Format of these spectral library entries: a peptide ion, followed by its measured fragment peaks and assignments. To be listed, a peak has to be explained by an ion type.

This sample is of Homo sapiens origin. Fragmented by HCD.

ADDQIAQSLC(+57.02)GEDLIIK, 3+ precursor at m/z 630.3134
	130.086=36 (y1-NH3)
	133.043=76 (immonium C(cam))
	147.112=56 (y1)
	159.076=31 (a2)
	187.071=51 (b2)
	260.196=59 (y2)
	269.122=24 (int AQS-H2O)
	287.134=24 (int AQS)
	302.098=70 (b3)
	347.100=23 (int C(+57.02)GE)
	357.175=22 (int DQI)
	359.118=24 (int DDQ)
	373.280=31 (y3)
	402.163=12 (a4)
	415.181=46 (int GEDL)
	430.156=62 (b4)
	462.126=40 (int C(+57.02)GED)
	474.248=18 (y8²⁺)
	486.364=25 (y4)
	515.244=26 (a5)
	543.241=46 (b5)
	601.391=23 (y5)
	614.273=24 (b6)
	787.452=99 (y7)
	947.488=100 (y8)
	1147.592=22 (y10)
ID confidence: very high

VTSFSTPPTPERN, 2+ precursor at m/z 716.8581
	120.081=6 (immonium F)
	171.077=3 (int TS-H2O)
	173.129=8 (a2)
	183.113=6 (b2-H2O)
	189.087=2 (int TS)
	201.124=9 (b2)
	207.113=6 (int SF-CO)
	235.108=6 (int SF)
	270.145=18 (b3-H2O)
	288.156=3 (b3)
	289.162=3 (y2)
	296.161=2 (int TPP)
	304.130=3 (int SFS-H2O)
	318.145=6 (int TSF-H2O)
	322.140=2 (int SFS)
	336.156=3 (int TSF)
	357.182=2 (y6²⁺)
	397.196=2 (y7-NH3²⁺)
	405.709=23 (y7²⁺)
	417.213=5 (b4-H2O)
	423.190=2 (int TSFS)
	435.226=2 (b4)
	447.230=1 (y8-H2O²⁺)
	498.232=3 (y4-NH3)
	515.258=15 (y4)
	522.255=2 (b5)
	605.295=3 (b6-H2O)
	616.305=2 (y5)
	678.359=5 (int PPTPER)
	713.359=14 (y6)
	793.384=13 (y7-NH3)
	810.411=100 (y7)
	894.436=2 (y8-NH3)
	911.459=16 (y8)
	981.464=2 (y9-NH3)
	998.490=22 (y9)
	1145.557=6 (y10)
	1232.593=10 (y11)
ID confidence: very high

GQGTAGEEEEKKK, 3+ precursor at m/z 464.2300
	129.067=24 (int AG)
	129.103=30 (y1-H2O)
	130.087=9 (y1-NH3)
	131.082=7 (int GT-CO)
	141.066=22 (int GT-H2O)
	147.113=19 (y1)
	158.093=4 (a2)
	159.077=12 (int GT)
	169.062=55 (b2-NH3)
	186.088=55 (b2)
	187.072=7 (int GE)
	226.083=6 (b3-NH3)
	241.083=4 (int EE-H2O)
	243.110=5 (b3)
	257.198=8 (y2-H2O)
	259.093=4 (int EE)
	275.209=15 (y2)
	386.716=8 (y6-H2O²⁺)
	395.721=5 (y6²⁺)
	398.168=6 (b5-NH3)
	403.304=10 (y3)
	451.235=5 (y7-H2O²⁺)
	458.561=4 (parent-NH3³⁺)
	460.241=4 (y7²⁺)
	479.747=10 (y8-H2O²⁺)
	488.753=47 (y8²⁺)
	515.267=12 (y9-H2O²⁺)
	524.272=56 (y9²⁺)
	532.348=10 (y4)
	565.790=4 (y10-H2O²⁺)
	574.796=14 (y10²⁺)
	594.302=36 (y11-H2O²⁺)
	603.307=100 (y11²⁺)
	658.822=24 (y12-NH3²⁺)
	661.390=11 (y5)
	772.417=5 (y6-H2O)
	790.433=17 (y6)
	976.497=26 (y8)
	1047.538=14 (y9)
ID confidence: high

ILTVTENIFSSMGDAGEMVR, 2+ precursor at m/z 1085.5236
	173.128=6 (int TV-CO)
	175.119=6 (y1)
	197.128=4 (int LT-H2O)
	199.180=19 (a2)
	201.123=8 (int TV)
	215.139=6 (int LT)
	227.175=19 (b2)
	310.212=25 (b3-H2O)
	328.223=15 (b3)
	345.139=5 (int TEN)
	405.225=5 (y3)
	409.280=4 (b4-H2O)
	458.224=5 (int TENI)
	591.295=5 (y5)
	657.384=4 (b6)
	662.330=40 (y6)
	834.377=19 (y8)
	965.422=7 (y9)
	1052.453=24 (y10)
	1139.477=52 (y11)
	1286.550=100 (y12)
	1399.644=17 (y13)
	1513.674=27 (y14)
	1642.710=19 (y15)
	1743.759=37 (y16)
	1842.826=7 (y17)
ID confidence: very high